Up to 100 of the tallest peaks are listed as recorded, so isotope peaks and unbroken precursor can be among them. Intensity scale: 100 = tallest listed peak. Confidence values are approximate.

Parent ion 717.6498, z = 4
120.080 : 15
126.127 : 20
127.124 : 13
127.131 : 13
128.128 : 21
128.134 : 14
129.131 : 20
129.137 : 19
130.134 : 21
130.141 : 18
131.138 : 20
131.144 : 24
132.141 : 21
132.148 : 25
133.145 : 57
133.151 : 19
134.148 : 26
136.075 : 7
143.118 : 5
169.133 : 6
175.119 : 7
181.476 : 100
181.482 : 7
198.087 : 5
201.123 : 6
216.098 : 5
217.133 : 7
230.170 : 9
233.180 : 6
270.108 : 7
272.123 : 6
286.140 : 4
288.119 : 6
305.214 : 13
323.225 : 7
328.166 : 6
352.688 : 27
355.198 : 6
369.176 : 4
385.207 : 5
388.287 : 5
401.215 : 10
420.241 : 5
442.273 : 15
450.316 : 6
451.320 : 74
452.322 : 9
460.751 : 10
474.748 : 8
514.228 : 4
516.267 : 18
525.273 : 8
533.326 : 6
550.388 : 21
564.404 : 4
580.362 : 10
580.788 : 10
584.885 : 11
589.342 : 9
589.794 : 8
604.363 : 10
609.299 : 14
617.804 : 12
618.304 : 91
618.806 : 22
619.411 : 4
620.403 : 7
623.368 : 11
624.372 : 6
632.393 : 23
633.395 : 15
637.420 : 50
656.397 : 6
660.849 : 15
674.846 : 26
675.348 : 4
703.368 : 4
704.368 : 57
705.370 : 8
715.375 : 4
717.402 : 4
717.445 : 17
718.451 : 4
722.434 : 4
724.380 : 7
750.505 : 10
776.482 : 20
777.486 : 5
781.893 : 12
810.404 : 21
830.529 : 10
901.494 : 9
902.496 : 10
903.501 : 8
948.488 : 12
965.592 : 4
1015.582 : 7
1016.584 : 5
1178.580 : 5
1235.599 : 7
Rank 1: [+304.2071]-HFDPFTEGIVDGIVANTLSVK[+304.2071] [0.99]
Modifications: a TMTpro tag on the N-terminus and a TMTpro tag on K21
Elemental formula: C119[13C]14H209N27[15N]4O38
Monoisotopic mass: 2866.5726 Da
Mass error: -0.9 ppm
Observed mass: 2866.570 Da
Residues whose order the peaks leave open: I13-A15, N16-T17
Ions assigned: 618.30 b8++; 451.32 y1; 133.15 reporter; 704.37 b3; 637.42 y3; 352.69 b3++; 134.15 reporter; 674.85 b9++; 132.15 reporter; 131.14 reporter; 618.81 b8++ isotope; 130.13 reporter; 132.14 reporter; 128.13 reporter; 810.40 b12++; 550.39 y2; 126.13 reporter; 129.13 reporter; 131.14 reporter; 129.14 reporter; 133.15 reporter; 516.27 b6-H2O++; 130.14 reporter; 120.08 imm(F); 442.27 b1; 128.13 reporter; 609.30 b8-H2O++; 305.21 tag ion; 127.13 reporter; 127.12 reporter; 948.49 b5; 781.89 b11++; 580.79 b7-H2O++; 750.51 y4; 401.22 b4++; 589.34 b2; 452.32 y1 isotope; 705.37 b3 isotope; 589.79 b7++; 474.75 b5++; 525.27 b6++; 724.38 b10++; 1235.60 b8; 270.11 internal-TEG-H2O; 272.12 internal-VDG; 288.12 internal-TEG; 201.12 internal-LS; 1178.58 b7; 385.21 internal-GIVD; 198.09 internal-NT-H2O; 216.10 internal-NT; 286.14 internal-DGI; 675.35 b9++ isotope; 965.59 y6; 619.41 y3-H2O; 715.38 b10-H2O++

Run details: The study's record names Homo sapiens and Mus musculus. Urea lysis, reduction and alkylation, methanol-chloroform precipitation, Lys-C/trypsin digestion, TMTpro 16-plex labelling, high-pH reverse-phase fractionation into 20 pooled fractions, LC-MS/MS on an Orbitrap Eclipse. The sample: run type: fraction series; material: hippocampus; tmt channels: wild type and Crbn knockout mice (4 each); fraction: 4. The digestion used trypsin. Fragmentation: HCD; instrument: Orbitrap Eclipse.